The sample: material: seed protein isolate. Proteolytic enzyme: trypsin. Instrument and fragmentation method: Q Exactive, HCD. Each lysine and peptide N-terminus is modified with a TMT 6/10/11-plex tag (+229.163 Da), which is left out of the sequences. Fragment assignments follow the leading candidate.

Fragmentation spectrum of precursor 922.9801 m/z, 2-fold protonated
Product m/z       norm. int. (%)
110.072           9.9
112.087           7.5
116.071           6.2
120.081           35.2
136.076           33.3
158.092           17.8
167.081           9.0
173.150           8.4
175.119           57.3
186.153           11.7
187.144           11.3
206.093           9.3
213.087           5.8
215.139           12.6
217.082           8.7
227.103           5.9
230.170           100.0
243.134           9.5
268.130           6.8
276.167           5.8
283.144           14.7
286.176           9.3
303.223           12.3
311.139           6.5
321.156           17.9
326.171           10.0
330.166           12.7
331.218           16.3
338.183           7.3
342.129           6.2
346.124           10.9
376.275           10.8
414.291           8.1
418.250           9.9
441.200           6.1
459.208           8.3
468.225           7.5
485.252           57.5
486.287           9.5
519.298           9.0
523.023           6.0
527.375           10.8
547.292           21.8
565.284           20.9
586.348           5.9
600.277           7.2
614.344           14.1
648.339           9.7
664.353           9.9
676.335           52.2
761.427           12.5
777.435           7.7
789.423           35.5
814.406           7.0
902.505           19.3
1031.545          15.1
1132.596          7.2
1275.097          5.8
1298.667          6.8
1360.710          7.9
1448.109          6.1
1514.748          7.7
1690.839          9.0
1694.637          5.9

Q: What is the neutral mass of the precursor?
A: A neutral mass of 1843.946 Da follows from (m/z − 1.00728) × 2.

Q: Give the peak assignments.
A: Imm-R-NH3 (112.087) | Imm-F (120.081) | Imm-Y (136.076) | y1-NH3 (158.092) | y1 (175.119) | int(TL-CO) (187.144) | int(TL) (215.139) | int(SE) (217.082) | whole tag (230.170) | int(EL) (243.134) | int(FY-CO) (283.144) | a1 (303.223) | int(FY) (311.139) | y2-NH3 (321.156) | int(TLD) (330.166) | b1 (331.218) | y2 (338.183) | int(SEE) (346.124) | b2 (418.250) | int(SEEL) (459.208) | y3-NH3 (468.225) | y3 (485.252) | a3 (519.298) | b3 (547.292) | y4 (600.277) | a4 (648.339) | b4 (676.335) | a5 (761.427) | b5 (789.423) | y6 (814.406) | b6 (902.505) | b7 (1031.545) | b8 (1132.596) | y10 (1298.667) | b10 (1360.710) | y12 (1514.748)

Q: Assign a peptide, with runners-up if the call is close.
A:
#1 TSEELLETLDFYR - very high